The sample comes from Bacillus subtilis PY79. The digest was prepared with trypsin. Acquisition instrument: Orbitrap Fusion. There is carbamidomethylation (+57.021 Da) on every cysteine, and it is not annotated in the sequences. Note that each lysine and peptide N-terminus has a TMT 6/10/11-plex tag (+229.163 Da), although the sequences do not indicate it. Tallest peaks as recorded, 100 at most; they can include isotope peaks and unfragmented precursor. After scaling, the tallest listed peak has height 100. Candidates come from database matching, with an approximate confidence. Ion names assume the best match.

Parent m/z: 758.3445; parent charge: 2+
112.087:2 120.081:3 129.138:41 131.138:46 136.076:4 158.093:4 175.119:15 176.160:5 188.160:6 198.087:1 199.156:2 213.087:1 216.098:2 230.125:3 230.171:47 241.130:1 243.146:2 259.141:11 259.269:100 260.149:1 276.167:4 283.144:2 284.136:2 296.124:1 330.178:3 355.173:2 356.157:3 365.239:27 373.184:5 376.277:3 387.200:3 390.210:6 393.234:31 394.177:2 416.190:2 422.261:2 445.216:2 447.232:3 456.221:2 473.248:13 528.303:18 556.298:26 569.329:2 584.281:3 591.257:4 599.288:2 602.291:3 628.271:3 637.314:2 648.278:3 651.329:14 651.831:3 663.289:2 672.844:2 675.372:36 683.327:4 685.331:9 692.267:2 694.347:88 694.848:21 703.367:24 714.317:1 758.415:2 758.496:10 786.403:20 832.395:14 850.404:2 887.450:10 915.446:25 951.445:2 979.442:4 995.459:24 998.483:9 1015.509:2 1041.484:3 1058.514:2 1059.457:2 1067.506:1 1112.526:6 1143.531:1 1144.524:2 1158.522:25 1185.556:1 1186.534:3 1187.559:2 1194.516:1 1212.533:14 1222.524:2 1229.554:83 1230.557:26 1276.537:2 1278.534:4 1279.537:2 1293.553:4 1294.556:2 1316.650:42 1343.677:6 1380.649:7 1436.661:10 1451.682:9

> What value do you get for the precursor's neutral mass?
The value is 1514.674 Da, the product of (m/z − 1.00728) and 2.

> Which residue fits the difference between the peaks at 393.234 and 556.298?
Subtraction gives 163.064, which matches the residue mass of tyrosine (Y) (163.063).

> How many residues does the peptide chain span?
Its length is 9 residues.

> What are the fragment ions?
175.119 -> y1 +R; 276.167 -> y2 +T; 390.210 -> y3 +N; 393.234 -> b1 +Y; 556.298 -> b2 +Y; 703.367 -> b3 +F; 850.404 -> b4 +M[+15.9949]; 979.442 -> b5 +E; 158.093 -> y1-NH3; 259.141 -> y2-NH3; 373.184 -> y3-NH3; 473.248 -> y4-CH4SO; 602.291 -> y5-CH4SO; 648.278 -> y5-H2O; 1059.457 -> y8-CH4SO; 786.403 -> b4-CH4SO; 832.395 -> b4-H2O; 915.446 -> b5-CH4SO; 1222.524 -> b7-H2O; 365.239 -> a1; 528.303 -> a2; 675.372 -> a3; 951.445 -> a5; 112.087 -> Imm-R-NH3; 120.081 -> Imm-F; 136.076 -> Imm-Y; 230.171 -> tag ion; 129.138 -> reporter ion; 131.138 -> reporter ion

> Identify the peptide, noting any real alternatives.
#1 YYFM[+15.9949]EM[+15.9949]NTR	confident

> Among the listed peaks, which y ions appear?
y1, y2 and y3.

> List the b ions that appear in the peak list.
b1, b2, b3, b4 and b5.